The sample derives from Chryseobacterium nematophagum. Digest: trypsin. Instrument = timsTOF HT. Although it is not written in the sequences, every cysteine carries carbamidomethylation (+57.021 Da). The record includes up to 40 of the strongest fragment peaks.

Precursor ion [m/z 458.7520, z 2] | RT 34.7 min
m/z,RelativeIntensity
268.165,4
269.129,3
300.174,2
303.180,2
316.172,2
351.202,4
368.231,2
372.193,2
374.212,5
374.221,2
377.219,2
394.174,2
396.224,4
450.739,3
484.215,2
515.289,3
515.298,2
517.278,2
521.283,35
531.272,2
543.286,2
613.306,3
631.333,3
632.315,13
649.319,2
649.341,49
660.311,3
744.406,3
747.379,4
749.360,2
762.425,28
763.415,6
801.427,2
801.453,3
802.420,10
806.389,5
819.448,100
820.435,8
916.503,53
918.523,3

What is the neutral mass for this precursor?
915.489 Da, the result of (m/z minus 1.00728) times 2.

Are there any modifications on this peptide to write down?
Nope.

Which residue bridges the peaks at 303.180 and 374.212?
The gap is 71.032, which matches alanine (A), residue mass 71.037.

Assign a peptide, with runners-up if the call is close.
- PGLQFAQR - 0.99

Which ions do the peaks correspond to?
y2 = 303.18; y3 = 374.21; y4 = 521.28; y5 = 649.34; y6 = 762.43; y7 = 819.45; b3 = 268.17; b4 = 396.22; b5 = 543.29; y5-NH3 = 632.32; y7-NH3 = 802.42; a4 = 368.23; a5 = 515.30; prec = 916.50

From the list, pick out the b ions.
b3, b4 and b5.